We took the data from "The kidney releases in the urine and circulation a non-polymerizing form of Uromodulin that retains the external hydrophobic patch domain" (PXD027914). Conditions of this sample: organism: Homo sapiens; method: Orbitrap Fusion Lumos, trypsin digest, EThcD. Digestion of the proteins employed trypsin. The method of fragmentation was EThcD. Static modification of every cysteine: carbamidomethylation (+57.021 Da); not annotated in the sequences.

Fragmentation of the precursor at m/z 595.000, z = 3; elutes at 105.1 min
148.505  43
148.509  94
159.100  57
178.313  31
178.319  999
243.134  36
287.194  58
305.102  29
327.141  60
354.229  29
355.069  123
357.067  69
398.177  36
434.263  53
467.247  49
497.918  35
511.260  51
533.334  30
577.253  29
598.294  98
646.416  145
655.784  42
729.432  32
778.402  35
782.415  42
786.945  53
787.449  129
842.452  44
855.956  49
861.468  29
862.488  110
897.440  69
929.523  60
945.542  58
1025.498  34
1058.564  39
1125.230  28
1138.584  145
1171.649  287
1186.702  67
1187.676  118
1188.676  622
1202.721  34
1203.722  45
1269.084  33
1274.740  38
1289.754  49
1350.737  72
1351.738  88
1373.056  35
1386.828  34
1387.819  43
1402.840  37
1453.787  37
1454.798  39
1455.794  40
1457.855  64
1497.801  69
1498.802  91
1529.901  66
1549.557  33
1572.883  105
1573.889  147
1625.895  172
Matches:
- HGDALSLADQILVFKR | confident
PTMs: none
Elemental formula: C80H131N23O23
Monoisotopic mass: 1781.9788 Da
Explained intensity: 38%
Bond coverage: 13 of 15
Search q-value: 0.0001
Observed mass: 1781.978 Da
Annotated peaks:
148.505  43 <unassigned>
148.509  94 <unassigned>
159.100  57 <z1>
178.313  31 <unassigned>
178.319  999 <unassigned>
243.134  36 <unassigned>
287.194  58 <z2>
305.102  29 <unassigned>
327.141  60 <c3>
354.229  29 <unassigned>
355.069  123 <unassigned>
357.067  69 <unassigned>
398.177  36 <c4>
434.263  53 <z3>
467.247  49 <unassigned>
497.918  35 <unassigned>
511.260  51 <c5>
533.334  30 <z4>
577.253  29 <unassigned>
598.294  98 <c6>
646.416  145 <z5>
655.784  42 <unassigned>
729.432  32 <z13(2+)>
778.402  35 <unassigned>
782.415  42 <c8>
786.945  53 <z14(2+)>
787.449  129 <unassigned>
842.452  44 <unassigned>
855.956  49 <unassigned>
861.468  29 <unassigned>
862.488  110 <unassigned>
897.440  69 <c9>
929.523  60 <unassigned>
945.542  58 <unassigned>
1025.498  34 <c10>
1058.564  39 <unassigned>
1125.230  28 <unassigned>
1138.584  145 <c11>
1171.649  287 <unassigned>
1186.702  67 <z10>
1187.676  118 <unassigned>
1188.676  622 <unassigned>
1202.721  34 <y10>
1203.722  45 <y10+i>
1269.084  33 <unassigned>
1274.740  38 <z11+H>
1289.754  49 <y11>
1350.737  72 <c13>
1351.738  88 <c13+i>
1373.056  35 <unassigned>
1386.828  34 <z12>
1387.819  43 <z12+H>
1402.840  37 <y12>
1453.787  37 <unassigned>
1454.798  39 <unassigned>
1455.794  40 <unassigned>
1457.855  64 <z13>
1497.801  69 <c14>
1498.802  91 <c14+i>
1529.901  66 <unassigned>
1549.557  33 <unassigned>
1572.883  105 <z14>
1573.889  147 <z14+H>
1625.895  172 <c15>